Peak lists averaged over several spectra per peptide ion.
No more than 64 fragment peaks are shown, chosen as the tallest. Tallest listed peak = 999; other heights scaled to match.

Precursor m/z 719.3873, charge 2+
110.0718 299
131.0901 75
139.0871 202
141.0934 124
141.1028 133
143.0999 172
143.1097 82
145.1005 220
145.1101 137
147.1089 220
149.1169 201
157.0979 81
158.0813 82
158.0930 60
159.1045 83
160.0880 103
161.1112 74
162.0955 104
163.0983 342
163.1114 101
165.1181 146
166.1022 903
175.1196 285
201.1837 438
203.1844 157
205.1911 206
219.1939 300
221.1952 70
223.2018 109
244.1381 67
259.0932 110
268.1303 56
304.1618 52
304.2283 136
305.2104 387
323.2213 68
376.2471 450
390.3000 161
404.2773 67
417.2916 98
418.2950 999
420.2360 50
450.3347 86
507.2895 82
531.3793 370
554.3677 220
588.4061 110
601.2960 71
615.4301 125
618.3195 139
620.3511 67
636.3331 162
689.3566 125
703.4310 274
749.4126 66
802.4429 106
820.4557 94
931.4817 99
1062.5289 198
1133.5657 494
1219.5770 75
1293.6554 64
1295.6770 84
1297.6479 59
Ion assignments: 175.1196: y_1 +R | 618.3195: y_6 | 689.3566: y_7 +A | 802.4429: y_8 +I | 931.4817: y_9 +E | 1062.5289: y_10 +M | 376.2471: b_1 +(itraq8)-A | 507.2895: b_2 +M | 636.3331: b_3 +E | 749.4126: b_4 +I | 820.4557: b_5 +A | 158.0930: y_1-NH3 | 244.1381: y_2-H2O | 601.2960: y_6-NH3 | 305.2104: intact tag
Best hit: (itraq8)-AMEIAPSTASR
Conf.: 99%
Modified residues: an iTRAQ 8-plex tag on the N-terminus
Formula: C53[13C]7H104N17[15N]O20S
Monoisotopic mass: 1436.7600 Da
Matched intensity: 21%
Cleavages seen: 6 of 10
Protein: Uncharacterized HTH-type transcriptional regulator YddM (yddM, P67699)
Protein positions: 30-40
Taxon: Escherichia coli

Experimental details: Material from Escherichia coli was analysed. The fragmentation method was HCD.